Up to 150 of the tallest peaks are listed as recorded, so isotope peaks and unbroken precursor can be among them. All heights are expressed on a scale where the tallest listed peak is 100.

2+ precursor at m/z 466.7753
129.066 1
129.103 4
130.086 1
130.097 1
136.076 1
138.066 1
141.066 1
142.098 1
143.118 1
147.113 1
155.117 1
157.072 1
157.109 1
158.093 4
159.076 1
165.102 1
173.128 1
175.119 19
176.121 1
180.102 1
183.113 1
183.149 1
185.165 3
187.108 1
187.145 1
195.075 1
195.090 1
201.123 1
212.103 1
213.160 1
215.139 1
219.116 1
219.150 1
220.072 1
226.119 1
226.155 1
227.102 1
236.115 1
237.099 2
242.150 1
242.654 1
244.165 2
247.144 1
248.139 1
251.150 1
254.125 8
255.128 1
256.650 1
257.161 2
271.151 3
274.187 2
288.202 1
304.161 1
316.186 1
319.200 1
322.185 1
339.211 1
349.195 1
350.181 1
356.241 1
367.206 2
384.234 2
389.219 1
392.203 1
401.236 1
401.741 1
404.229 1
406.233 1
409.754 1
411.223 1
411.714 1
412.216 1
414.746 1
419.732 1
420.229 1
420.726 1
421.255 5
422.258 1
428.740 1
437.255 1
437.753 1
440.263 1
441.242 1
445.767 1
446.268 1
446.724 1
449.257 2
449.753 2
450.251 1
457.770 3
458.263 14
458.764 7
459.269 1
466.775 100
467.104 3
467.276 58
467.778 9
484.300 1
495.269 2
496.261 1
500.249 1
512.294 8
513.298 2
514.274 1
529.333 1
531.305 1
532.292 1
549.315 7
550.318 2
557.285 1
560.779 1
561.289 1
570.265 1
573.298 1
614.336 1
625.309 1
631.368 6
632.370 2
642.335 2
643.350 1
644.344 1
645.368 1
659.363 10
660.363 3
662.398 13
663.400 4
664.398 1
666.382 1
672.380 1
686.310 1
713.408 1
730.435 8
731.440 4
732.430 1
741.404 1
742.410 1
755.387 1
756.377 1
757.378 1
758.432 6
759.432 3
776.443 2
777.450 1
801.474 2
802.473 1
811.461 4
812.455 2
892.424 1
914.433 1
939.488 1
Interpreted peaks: 175.119 is y1 +R; 274.187 is y2 +V; 421.255 is y3 +F; 549.315 is y4 +Q; 662.398 is y5 +L; 409.754 is y6(2+) +R; 271.151 is b2 +NR; 384.234 is b3 +L; 512.294 is b4 +Q; 256.650 is b4(2+); 659.363 is b5 +F; 758.432 is b6 +V; 157.109 is y1-H2O; 158.093 is y1-NH3; 257.161 is y2-NH3; 404.229 is y3-NH3; 531.305 is y4-H2O; 532.292 is y4-NH3; 645.368 is y5-NH3; 801.474 is y6-NH3; 401.236 is y6-NH3(2+); 254.125 is b2-NH3; 367.206 is b3-NH3; 495.269 is b4-NH3; 248.139 is b4-NH3(2+); 642.335 is b5-NH3; 741.404 is b6-NH3; 356.241 is a3; 484.300 is a4; 631.368 is a5; 730.435 is a6; 457.770 is p-H2O(2+); 458.263 is p-NH3(2+); 466.775 is p(2+); 219.150 is int(FV-CO); 242.150 is int(LQ); 247.144 is int(FV); 389.219 is int(LQF); 176.121 is y1 isotope; 255.128 is b2-NH3 isotope; 401.741 is y6-NH3(2+) isotope; 422.258 is y3 isotope; 458.764 is p-NH3(2+) isotope; 459.269 is p-NH3(2+) 2nd isotope; 467.276 is p(2+) isotope; 467.778 is p(2+) 2nd isotope; 513.298 is b4 isotope; 550.318 is y4 isotope; 632.370 is a5 isotope; 660.363 is b5 isotope; 663.400 is y5 isotope; 664.398 is y5 2nd isotope; 731.440 is a6 isotope; 742.410 is b6-NH3 isotope; 759.432 is b6 isotope; 802.473 is y6-NH3 isotope
Likeliest peptide: NRLQFVR
Match confidence: 0.99
Alternative assignments: none found
Mods: none
Elemental formula: C41H69N15O10
Calculated mass: 931.5352 Da
Bonds covered: 6 of 6
Protein match: Lengsin (LGSN, Q5TDP6)
Location: 83-89
Protein's organism: Homo sapiens
Precursor neutral mass: 931.536 Da
Order taken from the database: none

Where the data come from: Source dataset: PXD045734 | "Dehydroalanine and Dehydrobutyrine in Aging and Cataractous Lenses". Sample: Homo sapiens. Experimental condition: material: lens fiber cells; extract: urea-insoluble fraction. Digested with trypsin. Mass spectrometer Q Exactive, fragmentation HCD.